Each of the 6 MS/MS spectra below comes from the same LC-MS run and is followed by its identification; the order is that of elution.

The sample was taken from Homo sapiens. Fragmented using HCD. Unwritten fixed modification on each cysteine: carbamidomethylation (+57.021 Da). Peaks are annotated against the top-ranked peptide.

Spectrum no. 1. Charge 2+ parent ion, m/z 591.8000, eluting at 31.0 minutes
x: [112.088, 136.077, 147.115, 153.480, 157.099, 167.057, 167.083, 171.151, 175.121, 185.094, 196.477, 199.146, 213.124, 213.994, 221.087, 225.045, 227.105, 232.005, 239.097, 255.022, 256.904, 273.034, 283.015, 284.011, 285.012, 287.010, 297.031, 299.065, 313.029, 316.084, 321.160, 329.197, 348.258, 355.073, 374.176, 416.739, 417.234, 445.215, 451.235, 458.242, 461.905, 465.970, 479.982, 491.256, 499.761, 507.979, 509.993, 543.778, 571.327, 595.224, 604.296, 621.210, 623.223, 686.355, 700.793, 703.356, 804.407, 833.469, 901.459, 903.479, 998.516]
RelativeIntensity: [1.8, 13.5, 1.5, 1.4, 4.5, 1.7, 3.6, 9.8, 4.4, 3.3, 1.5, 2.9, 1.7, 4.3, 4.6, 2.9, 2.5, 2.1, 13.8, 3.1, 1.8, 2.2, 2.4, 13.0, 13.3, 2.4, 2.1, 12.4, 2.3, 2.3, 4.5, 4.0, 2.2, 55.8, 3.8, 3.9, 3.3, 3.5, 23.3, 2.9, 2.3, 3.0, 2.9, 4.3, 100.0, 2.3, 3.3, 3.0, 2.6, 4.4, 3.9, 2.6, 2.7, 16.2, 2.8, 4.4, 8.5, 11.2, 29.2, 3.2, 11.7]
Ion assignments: 175.12 is y1+; 604.30 is y4+; 703.36 is y5+; 804.41 is y6+; 901.46 is y7+; 451.24 is y7++; 998.52 is y8+; 499.76 is y8++; 185.09 is b2+; 167.08 is b2-H2O+; 157.10 is a2+; 112.09 is immonium R-NH3; 136.08 is immonium Y
Possible sequences:
* PSPPTVYHER [high, 99%]

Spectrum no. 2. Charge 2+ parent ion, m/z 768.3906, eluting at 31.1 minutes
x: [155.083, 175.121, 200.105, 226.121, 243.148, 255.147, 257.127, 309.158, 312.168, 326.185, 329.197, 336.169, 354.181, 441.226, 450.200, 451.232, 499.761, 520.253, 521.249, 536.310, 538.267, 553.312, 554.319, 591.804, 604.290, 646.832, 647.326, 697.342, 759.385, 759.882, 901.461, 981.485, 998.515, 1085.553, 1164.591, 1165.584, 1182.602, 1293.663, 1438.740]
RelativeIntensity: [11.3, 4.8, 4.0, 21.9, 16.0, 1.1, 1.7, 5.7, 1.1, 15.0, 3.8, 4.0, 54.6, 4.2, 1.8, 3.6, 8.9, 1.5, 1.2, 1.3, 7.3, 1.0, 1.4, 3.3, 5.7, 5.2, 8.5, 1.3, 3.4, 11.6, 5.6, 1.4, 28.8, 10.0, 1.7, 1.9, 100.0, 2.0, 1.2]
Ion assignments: 175.12 is y1+; 441.23 is y3+; 604.29 is y4+; 901.46 is y7+; 998.52 is y8+; 499.76 is y8++; 1085.55 is y9+; 1182.60 is y10+; 591.80 is y10++; 155.08 is b2+; 226.12 is b3+; 354.18 is b4+; 451.23 is b5+; 538.27 is b6+; 981.49 is y8-NH3+; 1164.59 is y10-H2O+; 1165.58 is y10-NH3+; 646.83 is y11-H2O++; 647.33 is y11-NH3++; 336.17 is b4-H2O+; 520.25 is b6-H2O+; 326.19 is a4+; 759.39 is parent-H2O++; 759.88 is parent-NH3++; 200.11 is internal AQ; 257.13 is internal GAQ
Possible sequences:
* PGAQPSPPTVYHER [high, 99%]

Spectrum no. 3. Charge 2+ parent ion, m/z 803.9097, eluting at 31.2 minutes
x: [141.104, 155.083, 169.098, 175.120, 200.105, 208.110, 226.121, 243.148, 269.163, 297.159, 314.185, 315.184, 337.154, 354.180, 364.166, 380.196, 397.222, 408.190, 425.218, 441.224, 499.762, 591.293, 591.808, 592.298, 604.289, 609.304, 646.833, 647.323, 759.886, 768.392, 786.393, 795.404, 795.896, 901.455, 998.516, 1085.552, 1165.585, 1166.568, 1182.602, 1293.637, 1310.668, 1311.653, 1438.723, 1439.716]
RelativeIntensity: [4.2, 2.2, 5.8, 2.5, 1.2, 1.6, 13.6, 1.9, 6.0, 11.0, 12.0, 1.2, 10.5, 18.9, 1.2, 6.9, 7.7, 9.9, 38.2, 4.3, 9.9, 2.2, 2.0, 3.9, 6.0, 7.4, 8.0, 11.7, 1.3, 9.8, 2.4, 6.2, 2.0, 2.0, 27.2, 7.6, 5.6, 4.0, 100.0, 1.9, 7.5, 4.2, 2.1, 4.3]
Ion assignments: 175.12 is y1+; 441.22 is y3+; 604.29 is y4+; 901.46 is y7+; 998.52 is y8+; 499.76 is y8++; 1085.55 is y9+; 1182.60 is y10+; 591.81 is y10++; 1310.67 is y11+; 1438.72 is y13+; 768.39 is y14++; 169.10 is b2+; 226.12 is b3+; 297.16 is b4+; 425.22 is b5+; 609.30 is b7+; 1165.59 is y10-NH3+; 1293.64 is y11-NH3+; 646.83 is y11-H2O++; 647.32 is y11-NH3++; 759.89 is y14-NH3++; 208.11 is b3-H2O+; 408.19 is b5-NH3+; 591.29 is b7-H2O+; 786.39 is b9-NH3+; 141.10 is a2+; 269.16 is a4+; 397.22 is a5+; 795.40 is parent-NH3++; 155.08 is internal PG; 200.11 is internal AQ; 354.18 is internal PGAQ
Possible sequences:
* APGAQPSPPTVYHER [high, 99%]

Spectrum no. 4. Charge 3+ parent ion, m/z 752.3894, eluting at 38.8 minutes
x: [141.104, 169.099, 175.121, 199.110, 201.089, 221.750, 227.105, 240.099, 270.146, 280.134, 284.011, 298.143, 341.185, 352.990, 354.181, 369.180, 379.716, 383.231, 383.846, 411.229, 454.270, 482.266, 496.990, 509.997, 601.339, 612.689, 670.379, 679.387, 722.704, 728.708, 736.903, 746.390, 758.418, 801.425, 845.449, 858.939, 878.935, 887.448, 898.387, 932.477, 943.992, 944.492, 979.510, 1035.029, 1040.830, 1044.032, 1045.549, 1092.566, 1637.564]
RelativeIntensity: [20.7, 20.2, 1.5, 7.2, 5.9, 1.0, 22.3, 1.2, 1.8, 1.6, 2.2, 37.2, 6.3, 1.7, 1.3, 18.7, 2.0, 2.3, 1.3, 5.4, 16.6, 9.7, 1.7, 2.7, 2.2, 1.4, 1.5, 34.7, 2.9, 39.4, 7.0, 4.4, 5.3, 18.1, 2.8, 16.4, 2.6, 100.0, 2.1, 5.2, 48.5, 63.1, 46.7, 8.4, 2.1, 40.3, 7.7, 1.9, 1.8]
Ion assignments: 601.34 is y12++; 679.39 is y14++; 736.90 is y15++; 801.43 is y16++; 858.94 is y17++; 887.45 is y18++; 943.99 is y19++; 979.51 is y20++; 1044.03 is y21++; 1092.57 is y22++; 728.71 is y22+++; 169.10 is b2+; 298.14 is b3+; 369.18 is b4+; 482.27 is b5+; 898.39 is b9+; 878.94 is y18-NH3++; 1035.03 is y21-H2O++; 280.13 is b3-H2O+; 141.10 is a2+; 270.15 is a3+; 746.39 is parent-H2O+++; 944.49 is y19++ 13C
Possible sequences:
* APEALGDEDGVRAFLAAALAQGL [fairly high, 90%]

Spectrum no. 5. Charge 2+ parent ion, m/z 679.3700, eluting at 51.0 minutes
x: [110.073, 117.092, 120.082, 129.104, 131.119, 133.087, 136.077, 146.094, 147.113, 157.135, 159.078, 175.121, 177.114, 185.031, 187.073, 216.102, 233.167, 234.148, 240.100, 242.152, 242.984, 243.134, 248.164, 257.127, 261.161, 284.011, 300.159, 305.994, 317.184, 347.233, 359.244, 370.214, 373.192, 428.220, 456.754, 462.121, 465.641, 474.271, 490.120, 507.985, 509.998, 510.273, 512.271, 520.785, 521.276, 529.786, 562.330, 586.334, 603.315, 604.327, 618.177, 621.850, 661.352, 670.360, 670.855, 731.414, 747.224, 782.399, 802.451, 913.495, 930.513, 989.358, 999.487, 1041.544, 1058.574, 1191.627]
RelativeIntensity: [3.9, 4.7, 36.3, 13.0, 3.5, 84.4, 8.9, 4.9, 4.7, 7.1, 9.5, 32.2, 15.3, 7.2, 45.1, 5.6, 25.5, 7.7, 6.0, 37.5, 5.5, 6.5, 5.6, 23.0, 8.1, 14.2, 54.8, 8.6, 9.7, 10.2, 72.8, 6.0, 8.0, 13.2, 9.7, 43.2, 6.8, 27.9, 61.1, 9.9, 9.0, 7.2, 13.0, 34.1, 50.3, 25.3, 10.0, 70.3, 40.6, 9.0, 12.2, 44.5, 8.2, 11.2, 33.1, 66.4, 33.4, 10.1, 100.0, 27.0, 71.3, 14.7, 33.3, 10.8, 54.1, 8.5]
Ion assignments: 175.12 is y1+; 359.24 is y3+; 474.27 is y4+; 603.32 is y5+; 731.41 is y6+; 802.45 is y7+; 187.07 is b2+; 300.16 is b3+; 428.22 is b4+; 159.08 is a2+; 242.15 is internal LQ
Possible sequences:
* DALQKAKQ(+0.98)DLAR [fairly high, 90%]

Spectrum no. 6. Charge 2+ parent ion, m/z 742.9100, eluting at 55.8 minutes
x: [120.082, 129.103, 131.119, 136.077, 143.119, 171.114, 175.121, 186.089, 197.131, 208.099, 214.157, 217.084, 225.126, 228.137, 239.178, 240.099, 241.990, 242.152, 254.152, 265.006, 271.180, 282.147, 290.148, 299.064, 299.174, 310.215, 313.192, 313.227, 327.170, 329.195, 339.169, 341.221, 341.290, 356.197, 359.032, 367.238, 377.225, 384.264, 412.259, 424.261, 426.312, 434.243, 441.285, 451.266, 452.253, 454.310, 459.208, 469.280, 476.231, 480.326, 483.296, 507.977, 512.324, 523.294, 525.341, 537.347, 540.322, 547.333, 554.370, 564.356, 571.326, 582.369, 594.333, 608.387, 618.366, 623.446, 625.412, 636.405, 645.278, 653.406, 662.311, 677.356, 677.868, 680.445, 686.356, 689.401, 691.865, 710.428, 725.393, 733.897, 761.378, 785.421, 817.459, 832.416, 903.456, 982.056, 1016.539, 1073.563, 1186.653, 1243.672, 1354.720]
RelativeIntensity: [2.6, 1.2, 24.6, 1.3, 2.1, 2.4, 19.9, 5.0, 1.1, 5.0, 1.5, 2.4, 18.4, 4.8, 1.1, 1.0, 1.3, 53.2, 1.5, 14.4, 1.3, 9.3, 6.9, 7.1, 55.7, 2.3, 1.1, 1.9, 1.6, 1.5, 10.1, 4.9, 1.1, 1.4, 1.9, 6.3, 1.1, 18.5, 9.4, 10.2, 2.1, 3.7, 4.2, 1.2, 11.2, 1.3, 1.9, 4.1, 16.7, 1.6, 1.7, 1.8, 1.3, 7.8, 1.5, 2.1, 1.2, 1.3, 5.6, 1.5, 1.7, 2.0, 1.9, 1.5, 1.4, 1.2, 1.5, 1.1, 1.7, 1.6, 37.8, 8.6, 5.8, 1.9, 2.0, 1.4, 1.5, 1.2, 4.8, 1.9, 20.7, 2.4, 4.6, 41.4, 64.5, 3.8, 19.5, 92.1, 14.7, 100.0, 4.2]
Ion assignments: 175.12 is y1+; 290.15 is y2+; 476.23 is y3+; 662.31 is y4+; 761.38 is y5+; 832.42 is y6+; 903.46 is y7+; 1016.54 is y8+; 1073.56 is y9+; 1186.65 is y10+; 1243.67 is y11+; 242.15 is b2+; 299.17 is b3+; 412.26 is b4+; 469.28 is b5+; 582.37 is b6+; 653.41 is b7+; 459.21 is y3-NH3+; 645.28 is y4-NH3+; 677.36 is y12-H2O++; 225.13 is b2-NH3+; 282.15 is b3-NH3+; 451.27 is b5-H2O+; 452.25 is b5-NH3+; 564.36 is b6-H2O+; 214.16 is a2+; 271.18 is a3+; 384.26 is a4+; 441.29 is a5+; 554.37 is a6+; 625.41 is a7+; 733.90 is parent-H2O++; 143.12 is internal GL-CO; 171.11 is internal GL; 186.09 is internal QG; 228.14 is internal GLG; 313.19 is internal GLAA; 341.22 is internal GLGL; 356.20 is internal QGLG
Possible sequences:
* LQGLGLAAVWWDR [high, 99%]